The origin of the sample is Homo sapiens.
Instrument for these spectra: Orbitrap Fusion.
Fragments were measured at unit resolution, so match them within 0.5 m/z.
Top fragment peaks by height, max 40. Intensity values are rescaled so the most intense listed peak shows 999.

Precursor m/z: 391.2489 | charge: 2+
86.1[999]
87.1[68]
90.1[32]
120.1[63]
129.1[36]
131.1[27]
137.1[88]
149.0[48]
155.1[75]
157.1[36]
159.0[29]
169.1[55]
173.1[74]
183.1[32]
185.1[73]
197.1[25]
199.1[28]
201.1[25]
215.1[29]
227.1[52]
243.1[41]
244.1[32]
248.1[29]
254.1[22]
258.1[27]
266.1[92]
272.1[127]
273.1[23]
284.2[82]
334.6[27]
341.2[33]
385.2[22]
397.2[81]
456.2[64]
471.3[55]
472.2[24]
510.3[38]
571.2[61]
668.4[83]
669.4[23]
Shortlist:
  ISAIIEK[Label:13C(6)15N(2)] | confident
PTMs: a heavy SILAC label on K7; Elemental formula: C29[13C]6H64N6[15N]2O11; Calculated mass: 780.4837 Da; Precursor mass error: -0.5 ppm; Share of listed intensity explained: 30%; Bonds covered: 6 of 6; Measured neutral mass: 780.483 Da; Order taken from the database: none
Labelled peaks:
ion	m/z
y1	155.1
y2	284.2
y3	397.2
y4	510.3
y6	668.4
b2	201.1
b3	272.1
b4	385.2
y1-H2O	137.1
y2-H2O	266.1
b2-H2O	183.1
b3-H2O	254.1
a2	173.1
y6 13C	669.4